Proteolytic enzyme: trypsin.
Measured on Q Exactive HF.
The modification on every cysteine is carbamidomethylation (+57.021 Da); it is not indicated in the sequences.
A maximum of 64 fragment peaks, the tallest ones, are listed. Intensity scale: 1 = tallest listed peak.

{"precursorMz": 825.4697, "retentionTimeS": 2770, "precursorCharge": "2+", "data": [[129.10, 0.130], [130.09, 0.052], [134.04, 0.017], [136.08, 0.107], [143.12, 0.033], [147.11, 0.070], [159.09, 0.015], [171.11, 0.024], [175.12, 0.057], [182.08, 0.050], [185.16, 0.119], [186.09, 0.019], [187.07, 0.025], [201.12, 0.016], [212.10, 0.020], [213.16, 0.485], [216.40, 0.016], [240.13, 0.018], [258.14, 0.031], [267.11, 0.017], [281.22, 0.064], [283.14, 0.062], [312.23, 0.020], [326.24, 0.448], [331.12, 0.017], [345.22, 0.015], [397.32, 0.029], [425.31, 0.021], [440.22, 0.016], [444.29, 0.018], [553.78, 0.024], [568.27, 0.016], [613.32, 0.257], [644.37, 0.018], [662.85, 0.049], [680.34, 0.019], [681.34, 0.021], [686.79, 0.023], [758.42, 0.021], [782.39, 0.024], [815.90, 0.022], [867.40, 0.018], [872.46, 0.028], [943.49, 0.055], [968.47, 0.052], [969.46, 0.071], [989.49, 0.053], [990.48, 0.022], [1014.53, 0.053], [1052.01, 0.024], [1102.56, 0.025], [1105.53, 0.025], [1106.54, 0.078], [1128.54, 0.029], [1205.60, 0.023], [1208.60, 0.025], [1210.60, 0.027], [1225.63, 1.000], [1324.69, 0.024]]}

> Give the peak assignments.
y1: 175.12
y3: 345.22
y4: 444.29
y6: 644.37
y7: 758.42
y8: 872.46
y9: 943.49
y10: 1014.53
y12: 1225.63
y12²⁺: 613.32
y13: 1324.69
y13²⁺: 662.85
b2: 213.16
b3: 326.24
b4: 425.31
y12-NH3: 1208.60
a2: 185.16
a4: 397.32
VA-CO internal: 143.12
VA internal: 171.11
NA internal: 186.09
PN internal: 212.10
PNA internal: 283.14

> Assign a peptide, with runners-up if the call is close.
- VLLVPNAANNAEVVAR [0.99]

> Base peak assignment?
That peak, m/z 1225.63, is y12: the last 12 residues (PNAANNAEVVAR), charge 1+.

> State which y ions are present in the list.
y1, y3, y4, y6, y7, y8, y9, y10, y12 and y13.